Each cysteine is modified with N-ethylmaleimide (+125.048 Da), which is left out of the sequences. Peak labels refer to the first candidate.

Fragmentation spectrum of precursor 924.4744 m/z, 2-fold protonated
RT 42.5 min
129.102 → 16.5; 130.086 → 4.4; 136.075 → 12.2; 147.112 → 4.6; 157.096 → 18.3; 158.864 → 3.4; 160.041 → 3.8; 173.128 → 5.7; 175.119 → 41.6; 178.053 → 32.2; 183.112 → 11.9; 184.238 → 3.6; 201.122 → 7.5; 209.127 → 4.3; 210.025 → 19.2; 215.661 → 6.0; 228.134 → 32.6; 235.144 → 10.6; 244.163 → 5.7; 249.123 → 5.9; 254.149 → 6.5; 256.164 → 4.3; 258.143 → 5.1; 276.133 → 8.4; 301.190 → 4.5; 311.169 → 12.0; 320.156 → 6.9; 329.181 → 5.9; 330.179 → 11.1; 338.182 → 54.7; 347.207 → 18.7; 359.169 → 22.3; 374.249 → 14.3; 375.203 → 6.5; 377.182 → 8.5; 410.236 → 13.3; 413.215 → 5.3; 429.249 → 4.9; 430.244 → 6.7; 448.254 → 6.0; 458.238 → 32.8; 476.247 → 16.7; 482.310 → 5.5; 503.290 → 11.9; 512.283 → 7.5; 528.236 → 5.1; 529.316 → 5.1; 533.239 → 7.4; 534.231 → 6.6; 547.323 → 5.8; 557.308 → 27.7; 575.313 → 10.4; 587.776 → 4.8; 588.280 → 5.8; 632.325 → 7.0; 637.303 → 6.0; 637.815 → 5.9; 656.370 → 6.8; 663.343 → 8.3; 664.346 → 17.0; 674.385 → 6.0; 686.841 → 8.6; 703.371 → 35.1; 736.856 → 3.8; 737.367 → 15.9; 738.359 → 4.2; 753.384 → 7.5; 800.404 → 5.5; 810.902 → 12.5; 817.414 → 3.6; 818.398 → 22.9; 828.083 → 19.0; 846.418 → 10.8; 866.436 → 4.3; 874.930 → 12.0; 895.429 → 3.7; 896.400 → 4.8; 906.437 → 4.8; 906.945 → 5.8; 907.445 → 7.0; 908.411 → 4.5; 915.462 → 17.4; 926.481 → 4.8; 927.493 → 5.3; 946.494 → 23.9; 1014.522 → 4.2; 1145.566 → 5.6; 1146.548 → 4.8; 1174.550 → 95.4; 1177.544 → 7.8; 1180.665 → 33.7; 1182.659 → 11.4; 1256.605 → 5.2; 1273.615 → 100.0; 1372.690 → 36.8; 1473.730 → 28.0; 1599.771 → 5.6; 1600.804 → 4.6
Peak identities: y10 at 1273.62 | y9 at 1174.55 | y1 at 175.12 | y11 at 1372.69 | y6 at 703.37 | b5-18 at 458.24 | b3 at 228.13 | y12 at 1473.73 | b6-18 at 557.31 | y8 at 946.49 | y7 at 818.40 | a4 at 347.21 | b2 at 157.10 | p-18^2+ at 915.46 | b5 at 476.25 | a2 at 129.10 | y12^2+ at 737.37 | y3 at 374.25 | y13^2+ at 810.90 | y15^2+ at 874.93 | internal EAK-18 at 311.17 | y4 at 503.29 | internal TV-18 at 183.11 | y14^2+ at 846.42 | b6 at 575.31 | y11^2+ at 686.84 | internal GAFT at 377.18 | internal GAF at 276.13 | internal TV at 201.12 | y5 at 632.33 | internal AFT at 320.16 | b7-18 at 656.37 | b4 at 375.20 | y10^2+ at 637.30 | b7 at 674.39 | a5 at 448.25 | internal EAK at 329.18 | internal FT at 249.12 | y9^2+ iso1 at 588.28 | a6 at 547.32 | internal TV-28 at 173.13 | b10 at 1145.57 | y10-17 at 1256.61 | y9^2+ at 587.78
Best candidate: VGAFTVVCKDAEEAKR
Match confidence: 99%
Mods: only the fixed ones; Elemental formula: C80H130N22O26S; Monoisotopic mass: 1846.9247 Da; Intensity explained: 63%; Bonds covered: 14 of 15; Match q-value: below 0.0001; Protein match: Aspartate aminotransferase, mitochondrial (Got2, P00507); Protein's organism: Rattus norvegicus

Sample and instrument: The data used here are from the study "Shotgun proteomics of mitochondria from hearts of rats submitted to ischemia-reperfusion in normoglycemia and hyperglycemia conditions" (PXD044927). Derived from Rattus norvegicus. Sample details: material: cardiac mitochondria; treatment: ex vivo ischemia-reperfusion; medium: hyperglycemic Krebs-Henseleit buffer. The protein sample was treated with trypsin for digestion. Measured on Q Exactive HF.